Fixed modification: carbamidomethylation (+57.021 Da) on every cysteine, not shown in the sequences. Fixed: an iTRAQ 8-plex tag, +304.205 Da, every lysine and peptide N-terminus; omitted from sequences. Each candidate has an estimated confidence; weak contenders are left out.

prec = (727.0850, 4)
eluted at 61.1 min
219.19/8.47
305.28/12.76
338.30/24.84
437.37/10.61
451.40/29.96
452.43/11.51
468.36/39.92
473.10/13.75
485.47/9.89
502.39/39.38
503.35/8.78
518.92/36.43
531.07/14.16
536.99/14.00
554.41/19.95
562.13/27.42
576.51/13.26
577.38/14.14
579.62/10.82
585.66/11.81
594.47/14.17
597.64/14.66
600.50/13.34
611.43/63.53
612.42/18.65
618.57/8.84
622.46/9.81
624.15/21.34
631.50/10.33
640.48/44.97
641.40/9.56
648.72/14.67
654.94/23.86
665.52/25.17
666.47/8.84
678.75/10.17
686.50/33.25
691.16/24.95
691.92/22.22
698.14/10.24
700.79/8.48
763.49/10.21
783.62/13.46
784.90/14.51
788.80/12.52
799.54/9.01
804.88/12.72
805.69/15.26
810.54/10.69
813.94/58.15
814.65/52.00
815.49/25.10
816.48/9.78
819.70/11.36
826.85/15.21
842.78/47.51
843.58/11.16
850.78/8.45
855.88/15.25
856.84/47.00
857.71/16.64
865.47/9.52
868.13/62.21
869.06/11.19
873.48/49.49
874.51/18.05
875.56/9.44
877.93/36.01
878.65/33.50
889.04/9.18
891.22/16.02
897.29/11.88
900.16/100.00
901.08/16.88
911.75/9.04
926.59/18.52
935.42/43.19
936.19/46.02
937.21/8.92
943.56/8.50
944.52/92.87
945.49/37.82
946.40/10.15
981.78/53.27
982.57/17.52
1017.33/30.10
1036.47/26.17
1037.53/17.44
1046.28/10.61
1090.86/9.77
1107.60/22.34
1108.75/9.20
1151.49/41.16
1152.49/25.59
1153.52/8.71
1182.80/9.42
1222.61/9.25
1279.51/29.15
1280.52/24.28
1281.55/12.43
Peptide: YW[Dioxidation]EEYSKGADYM[Oxidation]DCLYR
Reliability: 0.90
Other candidates: none in contention
Formula: C115[13C]14H185N29[15N]2O41S2
Monoisotopic mass: 2904.3196 Da
Matched intensity: 50%
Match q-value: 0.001
Peak annotations: 338.30 y2; 451.40 y3; 452.43 y3 iso1; 468.36 b1; 518.92 y7²⁺; 576.51 y8²⁺; 611.43 y4; 612.42 y4 iso1; 640.48 y10²⁺; 686.50 b2; 842.78 b8²⁺; 856.84 y11²⁺; 873.48 y6; 874.51 y6 iso1; 877.93 b9²⁺; 900.16 y12²⁺; 926.59 b10-H2O²⁺ or b4-H2O; 935.42 b10²⁺; 944.52 b4; 945.49 b4 iso1; 981.78 y13²⁺; 1017.33 b11²⁺; 1036.47 y7; 1037.53 y7 iso1; 1046.28 y14²⁺; 1090.86 b12²⁺; 1107.60 b5; 1108.75 b5 iso1; 1151.49 y8; 1152.49 y8 iso1; 1222.61 y9; 1279.51 y10; 1280.52 y10 iso1

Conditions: The sample was obtained from Rattus rattus. Sample details: material: INS-1E insulinoma cells; strain: INS-1E. Digestion: trypsin. Which instrument and fragmentation? LTQ Orbitrap Velos and CID. The fragment scans are low resolution (about ±0.5 m/z).